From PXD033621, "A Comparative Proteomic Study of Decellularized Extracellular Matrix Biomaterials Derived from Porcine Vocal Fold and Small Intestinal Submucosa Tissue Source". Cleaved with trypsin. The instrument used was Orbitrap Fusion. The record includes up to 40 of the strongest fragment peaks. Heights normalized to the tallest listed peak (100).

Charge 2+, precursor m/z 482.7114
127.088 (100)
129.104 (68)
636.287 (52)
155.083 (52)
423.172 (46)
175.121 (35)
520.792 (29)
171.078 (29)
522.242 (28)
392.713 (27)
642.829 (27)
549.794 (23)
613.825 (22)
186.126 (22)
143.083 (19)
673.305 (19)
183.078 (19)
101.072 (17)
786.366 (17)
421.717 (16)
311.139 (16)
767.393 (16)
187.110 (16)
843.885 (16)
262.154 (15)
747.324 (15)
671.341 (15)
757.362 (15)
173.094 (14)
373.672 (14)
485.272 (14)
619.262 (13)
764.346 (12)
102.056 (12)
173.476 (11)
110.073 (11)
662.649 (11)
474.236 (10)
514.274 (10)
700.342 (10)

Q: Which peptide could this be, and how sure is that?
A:
#1 EAQNVC[+58.0055]SR [99%]

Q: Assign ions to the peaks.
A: 101.07 = imm. Q; 102.06 = a1; 173.09 = a2; 175.12 = y1; 183.08 = b2-H2O; 262.15 = y2; 311.14 = b3-H2O; 373.67 = y6-H2O++; 423.17 = y3; 522.24 = y4; 619.26 = y5-NH3; 636.29 = y5; 747.32 = y6-NH3; 764.35 = y6

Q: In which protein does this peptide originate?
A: C-type lectin domain-containing protein (LOC110255185, I3LEF9), residues 150 to 157; the same sequence is also encoded elsewhere (other genes: 2).

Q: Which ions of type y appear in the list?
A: y1, y2, y3, y4, y5 and y6.

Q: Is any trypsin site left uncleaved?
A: None present.

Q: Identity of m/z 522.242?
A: The ion at m/z 522.242 is y4, corresponding to the last 4 residues (VCSR), charge 1+.